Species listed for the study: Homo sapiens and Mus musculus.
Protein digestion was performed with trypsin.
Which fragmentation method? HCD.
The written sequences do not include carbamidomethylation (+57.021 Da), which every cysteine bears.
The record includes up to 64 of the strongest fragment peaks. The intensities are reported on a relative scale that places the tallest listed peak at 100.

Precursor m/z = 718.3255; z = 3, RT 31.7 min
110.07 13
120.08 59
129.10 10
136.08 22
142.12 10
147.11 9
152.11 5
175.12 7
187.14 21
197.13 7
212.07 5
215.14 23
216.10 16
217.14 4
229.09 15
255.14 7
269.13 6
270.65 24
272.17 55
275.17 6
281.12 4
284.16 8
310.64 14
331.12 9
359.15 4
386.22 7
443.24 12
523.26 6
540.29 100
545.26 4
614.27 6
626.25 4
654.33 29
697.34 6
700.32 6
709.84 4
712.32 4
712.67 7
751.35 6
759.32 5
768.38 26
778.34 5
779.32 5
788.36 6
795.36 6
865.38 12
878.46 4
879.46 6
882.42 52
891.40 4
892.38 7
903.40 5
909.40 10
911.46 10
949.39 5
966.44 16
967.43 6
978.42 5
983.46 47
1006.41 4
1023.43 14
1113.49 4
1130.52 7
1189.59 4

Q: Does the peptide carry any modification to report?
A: Modifications to report: none.

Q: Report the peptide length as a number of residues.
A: It contains 19 residues.

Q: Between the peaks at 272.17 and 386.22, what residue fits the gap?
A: The difference is 114.05, which corresponds to asparagine (N), residue mass 114.04.

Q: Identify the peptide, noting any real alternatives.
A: LTSQDSYNNFTNNNPGNPR
ID confidence: 99%
Also possible: n/a

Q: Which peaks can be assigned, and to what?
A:
540.29	y5
120.08	imm. F
272.17	y2
882.42	y8
983.46	y9
654.33	y6
768.38	y7
270.65	y5++
215.14	b2
136.08	imm. Y
187.14	a2
966.44	y9-NH3
216.10	int SQ
229.09	int NN
1023.43	b9
443.24	y4
865.38	y8-NH3
909.40	b8
331.12	int SQD
284.16	b3-H2O
386.22	y3
892.38	b8-NH3
255.14	y2-NH3
175.12	y1
1130.52	y10
197.13	b2-H2O
523.26	y5-NH3
795.36	b7
269.13	int NPG
614.27	b6-H2O
751.35	y7-NH3
545.26	b5
1006.41	b9-NH3
712.32	precursor-H2O+++

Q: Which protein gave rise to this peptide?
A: BCAS3 microtubule associated cell migration factor (Bcas3, Q8CCN5, Mus musculus), residues 498 to 516.

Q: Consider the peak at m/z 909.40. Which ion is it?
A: m/z 909.40 is assigned as b8, that is, the first 8 residues (LTSQDSYN), charge 1+.

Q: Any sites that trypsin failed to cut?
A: No site was missed.

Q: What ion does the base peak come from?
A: The peak at m/z 540.29 is y5: the last 5 residues (PGNPR), charge 1+.